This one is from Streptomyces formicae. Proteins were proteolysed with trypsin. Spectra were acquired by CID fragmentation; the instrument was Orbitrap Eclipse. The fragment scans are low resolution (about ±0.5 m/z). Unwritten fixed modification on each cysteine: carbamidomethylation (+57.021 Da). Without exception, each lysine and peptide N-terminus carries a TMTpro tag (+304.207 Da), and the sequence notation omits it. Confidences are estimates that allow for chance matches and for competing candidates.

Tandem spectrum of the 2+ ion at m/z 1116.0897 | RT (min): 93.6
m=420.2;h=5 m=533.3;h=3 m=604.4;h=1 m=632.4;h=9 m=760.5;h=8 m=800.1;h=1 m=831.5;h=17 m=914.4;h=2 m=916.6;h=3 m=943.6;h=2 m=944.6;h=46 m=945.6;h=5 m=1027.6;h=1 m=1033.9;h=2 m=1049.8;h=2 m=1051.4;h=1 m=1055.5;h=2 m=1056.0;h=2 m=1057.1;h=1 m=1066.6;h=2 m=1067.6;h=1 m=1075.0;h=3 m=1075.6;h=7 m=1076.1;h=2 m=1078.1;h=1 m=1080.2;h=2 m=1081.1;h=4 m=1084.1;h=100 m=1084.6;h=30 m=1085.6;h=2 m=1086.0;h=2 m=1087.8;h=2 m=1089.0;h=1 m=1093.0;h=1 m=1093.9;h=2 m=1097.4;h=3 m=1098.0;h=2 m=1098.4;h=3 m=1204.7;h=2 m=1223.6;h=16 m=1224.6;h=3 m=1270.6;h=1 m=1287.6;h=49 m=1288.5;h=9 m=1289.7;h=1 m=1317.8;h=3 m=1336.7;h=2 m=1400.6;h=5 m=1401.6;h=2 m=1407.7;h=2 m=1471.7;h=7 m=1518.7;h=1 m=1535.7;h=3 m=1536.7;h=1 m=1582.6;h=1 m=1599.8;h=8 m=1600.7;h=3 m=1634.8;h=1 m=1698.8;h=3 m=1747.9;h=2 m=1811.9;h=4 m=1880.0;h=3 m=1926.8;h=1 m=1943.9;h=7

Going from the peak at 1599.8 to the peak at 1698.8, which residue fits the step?
The distance between the peaks is 99.0, which fits the residue mass of valine (V), 99.1.

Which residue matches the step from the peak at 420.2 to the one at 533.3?
Difference 113.1, in line with leucine or isoleucine (L/I) (residue mass 113.1).

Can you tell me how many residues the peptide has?
It contains 16 residues.

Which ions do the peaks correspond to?
mz,ion
914.4,y7
1287.6,y10
1400.6,y11
1471.7,y12
1599.8,y13
1698.8,y14
420.2,b1
533.3,b2
632.4,b3
760.5,b4
831.5,b5
944.6,b6
1204.7,b8
1317.8,b9
1943.9,b14
604.4,a3
916.6,a6
945.6,b6 M+1
1288.5,y10 M+1
1401.6,y11 M+1
1600.7,y13 M+1

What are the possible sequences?
#1 DLVQAIPYLNSYM[+15.9949]DIR: confident

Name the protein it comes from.
CobQ/CobB/MinD/ParA nucleotide binding domain-containing protein (KY5_5862c, A0A291QGF3), residues 751 to 766; it is shared, with other genes numbering 1.

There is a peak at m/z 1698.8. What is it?
Assignment for m/z 1698.8: y14, i.e. the last 14 residues (VQAIPYLNSYMDIR), charge 1+.